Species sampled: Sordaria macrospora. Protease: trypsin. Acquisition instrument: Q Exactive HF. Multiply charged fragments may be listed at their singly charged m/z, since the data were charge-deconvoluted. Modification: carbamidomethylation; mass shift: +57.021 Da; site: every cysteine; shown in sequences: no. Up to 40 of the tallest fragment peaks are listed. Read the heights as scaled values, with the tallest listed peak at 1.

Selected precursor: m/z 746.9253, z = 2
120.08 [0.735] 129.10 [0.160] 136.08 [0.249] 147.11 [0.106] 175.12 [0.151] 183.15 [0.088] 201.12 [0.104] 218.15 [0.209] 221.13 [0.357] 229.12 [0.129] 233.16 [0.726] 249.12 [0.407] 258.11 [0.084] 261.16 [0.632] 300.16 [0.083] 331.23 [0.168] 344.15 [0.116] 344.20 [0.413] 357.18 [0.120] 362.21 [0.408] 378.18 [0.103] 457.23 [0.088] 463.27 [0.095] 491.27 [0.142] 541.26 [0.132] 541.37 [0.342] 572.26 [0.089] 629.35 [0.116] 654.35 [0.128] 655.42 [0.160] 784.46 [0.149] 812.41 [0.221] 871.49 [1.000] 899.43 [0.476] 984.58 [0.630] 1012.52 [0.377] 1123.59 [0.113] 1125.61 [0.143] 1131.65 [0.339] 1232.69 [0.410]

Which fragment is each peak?
147.11: y1 +K, 218.15: y2 +A, 331.23: y3 +I, 541.37: y5 +PI, 784.46: y7 +EN, 871.49: y8 +S, 984.58: y9 +I, 1131.65: y10 +F, 1232.69: y11 +T, 261.16: b2 +LF, 362.21: b3 +T, 129.10: y1-H2O, 201.12: y2-NH3, 344.20: b3-H2O, 491.27: b4-H2O, 233.16: a2, 221.13: internal-FT-CO, 249.12: internal-FT, 120.08: immonium F

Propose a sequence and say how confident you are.
LFTFISENPIIAK, 99%

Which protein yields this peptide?
Endoplasmic reticulum transmembrane protein (SMACR_05764, A0A8S8ZNT9), residues 34 to 46.

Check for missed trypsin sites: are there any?
Count: 0.

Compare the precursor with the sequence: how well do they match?
The error is +1.6 ppm relative to the theoretical m/z of 746.9241.

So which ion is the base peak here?
Peak at m/z 871.49, assigned y8: the last 8 residues (SENPIIAK), charge 1+.